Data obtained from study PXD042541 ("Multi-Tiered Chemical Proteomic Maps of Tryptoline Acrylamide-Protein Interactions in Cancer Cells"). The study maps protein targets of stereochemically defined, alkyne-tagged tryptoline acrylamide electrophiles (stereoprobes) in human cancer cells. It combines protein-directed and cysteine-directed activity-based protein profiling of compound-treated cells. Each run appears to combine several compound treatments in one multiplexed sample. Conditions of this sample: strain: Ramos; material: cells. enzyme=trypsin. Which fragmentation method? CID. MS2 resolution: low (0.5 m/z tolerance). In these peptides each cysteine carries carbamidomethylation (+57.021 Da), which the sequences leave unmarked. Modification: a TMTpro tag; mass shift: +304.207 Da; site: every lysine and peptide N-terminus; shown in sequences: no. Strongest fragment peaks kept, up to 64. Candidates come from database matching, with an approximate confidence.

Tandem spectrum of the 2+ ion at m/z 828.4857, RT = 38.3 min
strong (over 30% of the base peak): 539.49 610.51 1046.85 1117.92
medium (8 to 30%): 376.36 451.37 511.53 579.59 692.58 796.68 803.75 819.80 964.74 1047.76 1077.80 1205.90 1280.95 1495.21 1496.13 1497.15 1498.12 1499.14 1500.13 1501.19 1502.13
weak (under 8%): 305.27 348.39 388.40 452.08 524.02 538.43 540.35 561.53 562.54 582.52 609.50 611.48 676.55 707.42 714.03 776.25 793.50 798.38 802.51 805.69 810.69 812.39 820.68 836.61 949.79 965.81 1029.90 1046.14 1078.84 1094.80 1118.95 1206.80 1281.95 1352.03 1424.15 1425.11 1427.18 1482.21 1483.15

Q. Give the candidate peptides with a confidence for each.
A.
1) AYAPEQLQK (prob. 0.99)

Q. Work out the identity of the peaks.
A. a1 = 348.39; b1 = 376.36; y1 = 451.37; a2 = 511.53; y6++ = 524.02; b2 = 539.49; b2 isotope = 540.35; y2-H2O = 561.53; y2-NH3 = 562.54; y2 = 579.59; a3 = 582.52; b3 = 610.51; b3 isotope = 611.48; y3 = 692.58; y4-NH3 = 803.75; p-H2O++ = 819.80; b5 = 836.61; y5 = 949.79; b6 = 964.74; b6 isotope = 965.81; y6 = 1046.85; y6 isotope = 1047.76; b7 = 1077.80; b7 isotope = 1078.84; y7 = 1117.92; y7 isotope = 1118.95; b8 = 1205.90; b8 isotope = 1206.80; y8 = 1280.95; y8 isotope = 1281.95

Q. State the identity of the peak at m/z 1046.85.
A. The ion y6 gives the peak at m/z 1046.85; it corresponds to the last 6 residues (PEQLQK), charge 1+.

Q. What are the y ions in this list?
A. y1, y2, y3, y5, y6, y7 and y8.

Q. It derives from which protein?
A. DNA polymerase alpha catalytic subunit (POLA1, P09884), residues 1192 to 1200.

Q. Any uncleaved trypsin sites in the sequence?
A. Zero missed sites.